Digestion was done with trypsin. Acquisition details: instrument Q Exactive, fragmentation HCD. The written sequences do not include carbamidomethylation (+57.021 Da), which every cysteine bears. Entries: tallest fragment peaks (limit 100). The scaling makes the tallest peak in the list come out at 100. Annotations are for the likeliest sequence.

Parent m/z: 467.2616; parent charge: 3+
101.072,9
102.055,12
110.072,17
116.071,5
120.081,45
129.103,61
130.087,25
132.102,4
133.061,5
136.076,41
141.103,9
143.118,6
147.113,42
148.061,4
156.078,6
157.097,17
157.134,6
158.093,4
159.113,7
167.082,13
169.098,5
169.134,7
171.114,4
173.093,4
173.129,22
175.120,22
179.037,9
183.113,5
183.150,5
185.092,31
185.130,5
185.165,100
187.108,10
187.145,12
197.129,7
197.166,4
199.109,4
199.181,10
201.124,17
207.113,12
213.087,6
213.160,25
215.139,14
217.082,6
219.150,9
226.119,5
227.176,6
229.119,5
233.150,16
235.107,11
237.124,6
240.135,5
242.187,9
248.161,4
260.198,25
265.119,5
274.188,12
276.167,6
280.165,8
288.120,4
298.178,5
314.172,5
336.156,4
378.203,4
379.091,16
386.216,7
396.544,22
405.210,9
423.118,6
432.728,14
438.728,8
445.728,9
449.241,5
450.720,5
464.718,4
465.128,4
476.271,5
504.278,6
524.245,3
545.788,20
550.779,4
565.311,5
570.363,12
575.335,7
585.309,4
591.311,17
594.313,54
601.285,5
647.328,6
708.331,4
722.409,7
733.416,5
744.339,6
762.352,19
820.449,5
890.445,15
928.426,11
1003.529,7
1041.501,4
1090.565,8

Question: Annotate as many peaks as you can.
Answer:
185.165 → a2
129.103 → y1-H2O
594.313 → y10++
147.113 → y1
213.160 → b2
130.087 → y1-NH3
260.198 → y2
396.544 → y10+++
545.788 → y9++
762.352 → y6
890.445 → y7
102.055 → Imm-E
242.187 → y2-H2O
445.728 → y7++
1090.565 → y9
280.165 → PSL-H2O internal
1003.529 → y8
647.328 → y5
744.339 → y6-H2O
298.178 → PSL internal
585.309 → y10-H2O++

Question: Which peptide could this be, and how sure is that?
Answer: IVPSLKDEEEIK [0.99]